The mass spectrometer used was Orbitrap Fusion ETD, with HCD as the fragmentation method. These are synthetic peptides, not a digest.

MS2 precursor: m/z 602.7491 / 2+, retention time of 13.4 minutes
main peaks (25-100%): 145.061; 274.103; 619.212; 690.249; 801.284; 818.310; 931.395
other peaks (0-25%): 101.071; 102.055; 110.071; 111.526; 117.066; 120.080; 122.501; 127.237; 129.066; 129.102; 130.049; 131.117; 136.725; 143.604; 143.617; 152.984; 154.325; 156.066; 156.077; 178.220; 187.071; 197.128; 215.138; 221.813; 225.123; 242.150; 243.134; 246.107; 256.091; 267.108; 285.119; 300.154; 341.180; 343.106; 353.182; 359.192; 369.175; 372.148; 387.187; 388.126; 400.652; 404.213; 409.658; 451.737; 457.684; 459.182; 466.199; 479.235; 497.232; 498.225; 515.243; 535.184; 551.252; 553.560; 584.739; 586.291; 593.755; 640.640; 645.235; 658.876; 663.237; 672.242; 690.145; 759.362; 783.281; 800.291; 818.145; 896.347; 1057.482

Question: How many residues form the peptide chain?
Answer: Number of residues: 11.

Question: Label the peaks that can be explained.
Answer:
imm. Q 101.071
imm. E 102.055
imm. H 110.071
a2 117.066
b2 145.061
y1 156.077
int(GE) 187.071
int(EL-CO) 215.138
int(EL-H2O) 225.123
int(LQ) 242.150
int(EL) 243.134
a3 246.107
b3-H2O 256.091
y2-H2O 267.108
b3 274.103
y2 285.119
int(GEL) 300.154
a4 359.192
b4-H2O 369.175
y3 372.148
b4 387.187
y7-H2O²⁺ 400.652
y7²⁺ 409.658
y8-NH3²⁺ 457.684
y4 459.182
y8²⁺ 466.199
b5-H2O 497.232
b5 515.243
y5 619.212
y6-H2O 672.242
y6 690.249
y7-H2O 800.291
y7-NH3 801.284
y7 818.310
y8 931.395

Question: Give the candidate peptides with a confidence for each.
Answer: SGELQAC(cam)SSEH 99%

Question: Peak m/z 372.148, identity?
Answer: It is y3 at m/z 372.148: the last 3 residues (SEH), charge 1+.

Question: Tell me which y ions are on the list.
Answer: y1, y2, y3, y4, y5, y6, y7 and y8.